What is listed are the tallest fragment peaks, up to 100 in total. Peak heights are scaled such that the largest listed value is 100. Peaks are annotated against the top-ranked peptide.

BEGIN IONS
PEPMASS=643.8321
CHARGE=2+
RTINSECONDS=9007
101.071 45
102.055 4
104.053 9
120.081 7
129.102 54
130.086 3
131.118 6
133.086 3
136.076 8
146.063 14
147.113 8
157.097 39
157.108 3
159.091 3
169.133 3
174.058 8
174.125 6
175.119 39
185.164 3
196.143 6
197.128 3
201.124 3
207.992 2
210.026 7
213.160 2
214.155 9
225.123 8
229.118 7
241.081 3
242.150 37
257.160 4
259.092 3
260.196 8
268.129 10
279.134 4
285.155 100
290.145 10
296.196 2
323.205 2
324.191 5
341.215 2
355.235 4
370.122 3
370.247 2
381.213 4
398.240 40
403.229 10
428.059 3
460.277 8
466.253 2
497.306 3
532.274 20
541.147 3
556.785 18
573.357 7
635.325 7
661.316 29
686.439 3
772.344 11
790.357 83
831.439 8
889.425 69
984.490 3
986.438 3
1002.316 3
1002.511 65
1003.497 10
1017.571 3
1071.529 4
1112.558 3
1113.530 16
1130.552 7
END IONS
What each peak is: y(1) +R at 175.119, y(2) +D at 290.145, y(3) +L at 403.229, y(4) +E at 532.274, y(5) +E at 661.316, y(6) +E at 790.357, y(7) +V at 889.425, y(8) +L at 1002.511, b(1) +[+43.0058]-I at 157.097, b(2) +Q at 285.155, b(3) +L at 398.240, b(4) +V at 497.306, y(1)-H2O at 157.108, y(6)-H2O at 772.344, y(8)-H2O at 984.490, y(9)-H2O^2 at 556.785, b(2)-NH3 at 268.129, b(3)-NH3 at 381.213, a(1) at 129.102, a(2) at 257.160, a(3) at 370.247, precursor-NH3^2 at 635.325, int. LV-CO at 185.164, int. VE-CO at 201.124, int. LV at 213.160, int. QL-CO at 214.155, int. VE at 229.118, int. EE-H2O at 241.081, int. QL at 242.150, int. EE at 259.092, int. QLV at 341.215, imm(Q) at 101.071, imm(E) at 102.055
Shortlist:
  [+43.0058]-IQLVEEELDR - 85%
Modifications: carbamylation on the N-terminus
Chemical formula: C54H91N15O21
Calculated monoisotopic mass: 1285.6514 Da
Matched intensity: 78%
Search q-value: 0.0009
Measured neutral mass: 1285.650 Da

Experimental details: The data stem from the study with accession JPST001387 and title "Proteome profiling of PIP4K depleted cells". The sample originates from Homo sapiens. Sample conditions: strain: U2OS; material: cells. Peptides were generated by digestion with trypsin. For these measurements the instrument was Q Exactive.